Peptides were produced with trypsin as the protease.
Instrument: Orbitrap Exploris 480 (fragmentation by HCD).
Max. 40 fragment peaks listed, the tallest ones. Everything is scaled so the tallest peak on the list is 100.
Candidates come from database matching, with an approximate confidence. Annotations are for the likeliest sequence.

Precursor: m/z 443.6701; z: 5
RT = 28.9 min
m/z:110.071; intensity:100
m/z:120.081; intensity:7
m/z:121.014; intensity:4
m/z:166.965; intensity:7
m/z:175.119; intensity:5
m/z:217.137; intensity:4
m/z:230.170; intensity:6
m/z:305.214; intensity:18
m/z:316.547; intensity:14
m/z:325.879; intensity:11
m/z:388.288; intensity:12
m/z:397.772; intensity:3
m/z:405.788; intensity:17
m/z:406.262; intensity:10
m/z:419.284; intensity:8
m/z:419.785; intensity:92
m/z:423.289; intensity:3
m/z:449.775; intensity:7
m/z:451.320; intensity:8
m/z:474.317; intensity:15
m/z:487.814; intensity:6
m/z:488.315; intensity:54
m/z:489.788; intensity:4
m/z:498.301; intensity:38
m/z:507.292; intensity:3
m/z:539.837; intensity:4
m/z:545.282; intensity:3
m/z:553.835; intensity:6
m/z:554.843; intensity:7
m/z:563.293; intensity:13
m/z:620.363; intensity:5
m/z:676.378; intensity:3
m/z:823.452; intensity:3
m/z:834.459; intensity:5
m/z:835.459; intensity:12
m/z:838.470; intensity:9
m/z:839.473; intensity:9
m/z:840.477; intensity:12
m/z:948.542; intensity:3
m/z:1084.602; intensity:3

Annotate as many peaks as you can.
110.071 [imm. H], 419.785 [b2++], 488.315 [b3++], 498.301 [y6++], 305.214 [tag ion], 325.879 [b3+++], 406.262 [b1], 451.320 [y1], 449.775 [y5++], 554.843 [y7++], 120.081 [imm. F], 553.835 [b4++], 620.363 [y8++], 489.788 [y6-NH3++], 545.282 [int PSGFR]

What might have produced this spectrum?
{"(tmtpro)-TK(tmtpro)HMLPSGFRK(tmtpro)": 0.99}

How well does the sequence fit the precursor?
Theoretical m/z 443.6730; mass error -6.6 ppm.

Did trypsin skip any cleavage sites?
Missed sites: 2, after K2 and R10.

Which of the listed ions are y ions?
y1, y5, y6, y7 and y8.